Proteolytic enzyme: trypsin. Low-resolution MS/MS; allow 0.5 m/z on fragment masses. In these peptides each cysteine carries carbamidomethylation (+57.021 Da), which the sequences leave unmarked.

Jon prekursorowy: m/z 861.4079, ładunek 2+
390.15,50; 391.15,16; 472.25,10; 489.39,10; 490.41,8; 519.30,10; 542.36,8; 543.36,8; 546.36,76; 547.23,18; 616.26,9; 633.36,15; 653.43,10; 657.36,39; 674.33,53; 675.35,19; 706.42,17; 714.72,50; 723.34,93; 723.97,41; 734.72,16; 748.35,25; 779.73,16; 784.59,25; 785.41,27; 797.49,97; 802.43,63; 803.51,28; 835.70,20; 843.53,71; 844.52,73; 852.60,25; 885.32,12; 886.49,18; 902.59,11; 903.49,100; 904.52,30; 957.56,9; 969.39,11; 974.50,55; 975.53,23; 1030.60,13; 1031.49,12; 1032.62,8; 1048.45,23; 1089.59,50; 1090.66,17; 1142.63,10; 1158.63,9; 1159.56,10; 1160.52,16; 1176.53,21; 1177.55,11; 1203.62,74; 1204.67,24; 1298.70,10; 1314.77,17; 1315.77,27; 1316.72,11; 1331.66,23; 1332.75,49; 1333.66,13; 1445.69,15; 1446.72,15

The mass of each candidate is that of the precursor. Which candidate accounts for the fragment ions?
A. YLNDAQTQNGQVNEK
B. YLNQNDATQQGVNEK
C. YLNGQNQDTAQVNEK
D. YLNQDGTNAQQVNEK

Choice B, YLNQNDATQQGVNEK. How many b and y ions match? 11 for A, 20 for B, 11 for C and 12 for D.

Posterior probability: 99%
Labelled peaks:
mz,ion
390.15,y3
472.25,y4-NH3
489.39,y4
519.30,b4
546.36,y5
547.23,y5 M+1
616.26,b5-NH3
633.36,b5
657.36,y6-NH3 or y12-H2O++
674.33,y6
675.35,y6 M+1
723.34,y13++
748.35,b6
785.41,y7-NH3
802.43,y7
803.51,y7 M+1
852.60,p-H2O++
886.49,y8-NH3
903.49,y8
904.52,y8 M+1
974.50,y9
975.53,y9 M+1
1048.45,b9
1089.59,y10
1090.66,y10 M+1
1158.63,b10-H2O
1159.56,b10-NH3
1176.53,b10
1177.55,b10 M+1
1203.62,y11
1204.67,y11 M+1
1331.66,y12
1332.75,b12
1333.66,b12 M+1
1445.69,y13